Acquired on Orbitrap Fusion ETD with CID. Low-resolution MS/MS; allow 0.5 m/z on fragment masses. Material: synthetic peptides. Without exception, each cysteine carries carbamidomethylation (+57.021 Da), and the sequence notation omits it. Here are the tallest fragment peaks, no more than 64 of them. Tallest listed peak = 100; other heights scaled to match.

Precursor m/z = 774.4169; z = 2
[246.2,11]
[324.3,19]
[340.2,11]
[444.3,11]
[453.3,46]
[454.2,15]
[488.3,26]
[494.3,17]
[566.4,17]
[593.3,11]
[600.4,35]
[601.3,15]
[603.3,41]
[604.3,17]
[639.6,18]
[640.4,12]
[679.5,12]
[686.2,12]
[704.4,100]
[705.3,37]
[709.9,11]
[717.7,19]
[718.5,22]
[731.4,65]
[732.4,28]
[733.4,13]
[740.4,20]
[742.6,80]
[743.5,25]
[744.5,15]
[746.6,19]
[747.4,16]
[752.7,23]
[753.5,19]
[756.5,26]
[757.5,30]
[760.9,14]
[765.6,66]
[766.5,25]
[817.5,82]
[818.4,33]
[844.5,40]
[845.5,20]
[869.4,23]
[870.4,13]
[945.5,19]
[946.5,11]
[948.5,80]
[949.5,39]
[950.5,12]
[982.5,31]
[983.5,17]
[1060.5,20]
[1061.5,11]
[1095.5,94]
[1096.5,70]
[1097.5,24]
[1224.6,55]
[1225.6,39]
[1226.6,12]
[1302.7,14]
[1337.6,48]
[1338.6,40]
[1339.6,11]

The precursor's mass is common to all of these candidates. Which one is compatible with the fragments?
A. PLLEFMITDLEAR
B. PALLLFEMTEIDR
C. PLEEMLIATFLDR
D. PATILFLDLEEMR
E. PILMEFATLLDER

PLLEFMITDLEAR, choice A. Matched fragment ions of the b and y series: 17 for A, 0 for B, 4 for C, 3 for D and 6 for E.

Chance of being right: 0.90
Ions assigned:
246.2 → y2+
324.3 → b3+
453.3 → b4+
454.2 → b4+ isotope
488.3 → y4+
600.4 → b5+
601.3 → b5+ isotope
603.3 → y5+
604.3 → y5+ isotope
704.4 → y6+
705.3 → y6+ isotope
731.4 → b6+
732.4 → b6+ isotope
765.6 → prec-H2O++
817.5 → y7+
818.4 → y7+ isotope
844.5 → b7+
845.5 → b7+ isotope
945.5 → b8+
946.5 → b8+ isotope
948.5 → y8+
949.5 → y8+ isotope
1060.5 → b9+
1061.5 → b9+ isotope
1095.5 → y9+
1096.5 → y9+ isotope
1224.6 → y10+
1225.6 → y10+ isotope
1302.7 → b11+
1337.6 → y11+
1338.6 → y11+ isotope